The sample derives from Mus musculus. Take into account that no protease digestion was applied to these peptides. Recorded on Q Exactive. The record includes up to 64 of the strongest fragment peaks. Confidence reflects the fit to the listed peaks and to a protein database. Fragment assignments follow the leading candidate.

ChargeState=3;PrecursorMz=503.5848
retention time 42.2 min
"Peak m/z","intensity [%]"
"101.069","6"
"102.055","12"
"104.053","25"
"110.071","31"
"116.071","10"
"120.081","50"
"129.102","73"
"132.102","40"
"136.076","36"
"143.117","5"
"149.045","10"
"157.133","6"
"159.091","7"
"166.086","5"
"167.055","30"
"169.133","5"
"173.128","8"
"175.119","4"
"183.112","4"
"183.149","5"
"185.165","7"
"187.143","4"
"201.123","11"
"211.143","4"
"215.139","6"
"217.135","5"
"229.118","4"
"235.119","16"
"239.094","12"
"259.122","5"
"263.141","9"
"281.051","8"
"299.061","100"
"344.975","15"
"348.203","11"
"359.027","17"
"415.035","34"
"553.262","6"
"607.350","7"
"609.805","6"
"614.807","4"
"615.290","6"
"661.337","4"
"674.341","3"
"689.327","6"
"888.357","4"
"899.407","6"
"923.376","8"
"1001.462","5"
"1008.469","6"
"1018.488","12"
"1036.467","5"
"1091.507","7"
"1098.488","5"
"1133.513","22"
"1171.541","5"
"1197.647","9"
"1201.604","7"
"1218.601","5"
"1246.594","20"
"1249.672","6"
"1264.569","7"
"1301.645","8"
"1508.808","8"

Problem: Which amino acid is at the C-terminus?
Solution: L/I = leucine or isoleucine.

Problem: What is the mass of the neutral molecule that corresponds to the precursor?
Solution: In daltons, 1507.733, from (m/z − 1.00728) × 3.

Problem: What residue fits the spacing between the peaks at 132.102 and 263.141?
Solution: A difference of 131.039 is observed; it matches methionine (M), residue mass 131.040.

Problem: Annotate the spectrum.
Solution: 132.102 y1 | 110.071 imm H | 104.053 imm M | 1133.513 b10 | 1246.594 b11 | 102.055 imm E | 1018.488 b9 | 348.203 b3 | 263.141 y2 | 689.327 b6 | 615.290 b11-NH3²⁺ | 1001.462 b9-NH3 | 1218.601 a11 | 183.149 a2 | 211.143 b2 | 614.807 b11-H2O²⁺

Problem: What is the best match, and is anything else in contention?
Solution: IPHPEDKSNDLML, 0.99